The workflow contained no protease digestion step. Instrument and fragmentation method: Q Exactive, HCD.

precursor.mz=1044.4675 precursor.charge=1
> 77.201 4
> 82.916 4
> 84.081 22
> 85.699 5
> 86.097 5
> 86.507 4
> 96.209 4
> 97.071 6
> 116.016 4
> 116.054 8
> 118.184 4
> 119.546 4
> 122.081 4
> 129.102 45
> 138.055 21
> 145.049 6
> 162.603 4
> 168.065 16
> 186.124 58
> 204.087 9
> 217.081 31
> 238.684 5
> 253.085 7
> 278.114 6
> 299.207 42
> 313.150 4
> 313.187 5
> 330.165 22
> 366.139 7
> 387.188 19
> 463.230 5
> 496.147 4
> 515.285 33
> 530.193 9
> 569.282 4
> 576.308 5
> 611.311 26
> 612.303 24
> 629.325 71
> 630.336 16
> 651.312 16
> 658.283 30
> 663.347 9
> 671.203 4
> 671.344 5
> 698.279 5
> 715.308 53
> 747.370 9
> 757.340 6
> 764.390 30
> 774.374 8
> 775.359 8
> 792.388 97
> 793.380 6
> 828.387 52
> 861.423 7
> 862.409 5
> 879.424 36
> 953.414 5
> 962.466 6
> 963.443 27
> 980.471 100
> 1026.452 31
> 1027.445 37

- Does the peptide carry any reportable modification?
  Yes. On the peptide: oxidation on M9.

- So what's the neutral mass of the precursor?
  Multiplying (m/z − 1.00728) by 1 gives a neutral mass of 1043.460 Da.

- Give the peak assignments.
  immonium K-NH3	84.08
immonium L/I	86.10
internal-GK	186.12
b2	217.08
y2	253.09
internal-NY	278.11
internal-IGK	299.21
b3	330.17
b4	387.19
internal-GKNY	463.23
b5	515.29
y4	530.19
b6-H2O	611.31
b6-NH3	612.30
b6	629.33
y6-CH4SO	651.31
y5	658.28
y6-NH3	698.28
y6	715.31
a7	764.39
b7-H2O	774.37
b7-NH3	775.36
b7	792.39
y7	828.39
b8	879.42
precursor-CH4SO	980.47
precursor-H2O	1026.45
precursor-NH3	1027.45

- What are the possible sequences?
  SEIGKNYSM[Oxidation] (very strong)

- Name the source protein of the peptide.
  E3 SUMO-protein ligase PIAS2 (PIAS2, O75928), residues 283 to 291.